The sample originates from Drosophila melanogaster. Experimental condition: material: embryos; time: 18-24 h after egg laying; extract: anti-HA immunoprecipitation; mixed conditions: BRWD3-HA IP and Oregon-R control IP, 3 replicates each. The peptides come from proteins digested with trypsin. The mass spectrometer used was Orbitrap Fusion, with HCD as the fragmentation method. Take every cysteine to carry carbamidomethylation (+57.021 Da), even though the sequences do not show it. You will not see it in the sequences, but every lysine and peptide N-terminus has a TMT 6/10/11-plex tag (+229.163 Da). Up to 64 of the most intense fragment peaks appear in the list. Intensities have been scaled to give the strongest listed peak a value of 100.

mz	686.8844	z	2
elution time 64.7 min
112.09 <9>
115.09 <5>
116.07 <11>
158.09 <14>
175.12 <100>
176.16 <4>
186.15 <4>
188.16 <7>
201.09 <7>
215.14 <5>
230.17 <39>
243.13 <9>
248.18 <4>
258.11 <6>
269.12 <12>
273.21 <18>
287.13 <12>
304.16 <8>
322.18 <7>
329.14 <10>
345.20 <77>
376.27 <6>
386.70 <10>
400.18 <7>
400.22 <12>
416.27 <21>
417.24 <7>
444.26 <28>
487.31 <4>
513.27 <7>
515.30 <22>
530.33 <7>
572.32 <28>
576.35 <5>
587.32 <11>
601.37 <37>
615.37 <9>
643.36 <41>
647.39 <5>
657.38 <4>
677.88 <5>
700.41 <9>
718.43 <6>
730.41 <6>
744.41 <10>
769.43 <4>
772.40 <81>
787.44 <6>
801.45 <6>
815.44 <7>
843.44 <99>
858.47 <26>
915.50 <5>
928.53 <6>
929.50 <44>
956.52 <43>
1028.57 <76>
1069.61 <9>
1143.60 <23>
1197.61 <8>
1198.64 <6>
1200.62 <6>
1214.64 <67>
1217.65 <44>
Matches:
- DVAGAEALLER (firm, 99%)
Modifications: only the fixed ones | Calculated monoisotopic mass: 1371.7561 Da | Explained intensity: 75% | Backbone bonds with an ion: 10 of 10 | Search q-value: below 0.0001 | Protein match: Spectrin alpha chain (alpha-Spec, P13395) | Protein positions: 395-405 | Taxon: Drosophila melanogaster | Observed mass: 1371.754 Da
Fragment annotation: 112.09 immonium R-NH3, 158.09 y1-NH3, 175.12 y1, 201.09 AE internal, 215.14 LE-CO internal, 230.17 cleaved tag, 243.13 LE internal, 258.11 GAE internal, 287.13 y2-NH3, 304.16 y2, 329.14 AGAE internal, 345.20 b1, 400.22 y3-NH3, 416.27 a2, 417.24 y3, 444.26 b2, 487.31 a3, 515.30 b3, 530.33 y4, 572.32 b4, 601.37 y5, 615.37 a5, 643.36 b5, 677.88 parent-H2O 2+, 730.41 y6, 744.41 a6, 772.40 b6, 801.45 y7, 815.44 a7, 843.44 b7, 858.47 y8, 928.53 a8, 929.50 y9, 956.52 b8, 1028.57 y10, 1069.61 b9, 1198.64 b10